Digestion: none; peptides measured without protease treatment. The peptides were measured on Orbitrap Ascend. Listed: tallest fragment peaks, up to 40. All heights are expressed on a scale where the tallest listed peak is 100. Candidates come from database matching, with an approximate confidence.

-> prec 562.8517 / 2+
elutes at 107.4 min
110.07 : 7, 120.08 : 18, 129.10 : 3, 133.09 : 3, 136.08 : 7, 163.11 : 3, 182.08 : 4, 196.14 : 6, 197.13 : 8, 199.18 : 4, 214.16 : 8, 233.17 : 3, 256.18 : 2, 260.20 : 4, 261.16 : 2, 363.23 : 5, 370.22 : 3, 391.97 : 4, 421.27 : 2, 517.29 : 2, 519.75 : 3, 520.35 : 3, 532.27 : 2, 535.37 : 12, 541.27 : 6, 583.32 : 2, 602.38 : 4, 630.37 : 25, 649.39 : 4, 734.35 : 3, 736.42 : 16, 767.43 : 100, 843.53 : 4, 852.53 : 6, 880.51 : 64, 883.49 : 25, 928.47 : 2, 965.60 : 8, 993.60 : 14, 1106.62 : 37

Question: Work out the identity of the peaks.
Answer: 110.07 [H immonium], 120.08 [F immonium], 233.17 [internal-FI-CO], 256.18 [b2], 261.16 [internal-FI], 370.22 [b3], 517.29 [b4], 602.38 [a5], 630.37 [b5], 767.43 [b6], 852.53 [a7], 880.51 [b7], 965.60 [a8], 993.60 [b8]

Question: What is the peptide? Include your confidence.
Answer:
1. RVNFIHLIL [0.99]

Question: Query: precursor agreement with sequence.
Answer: Calc. m/z 562.8506, error +2.0 ppm.

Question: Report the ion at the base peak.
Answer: The peak at m/z 767.43 belongs to b6, i.e. the first 6 residues (RVNFIH), charge 1+.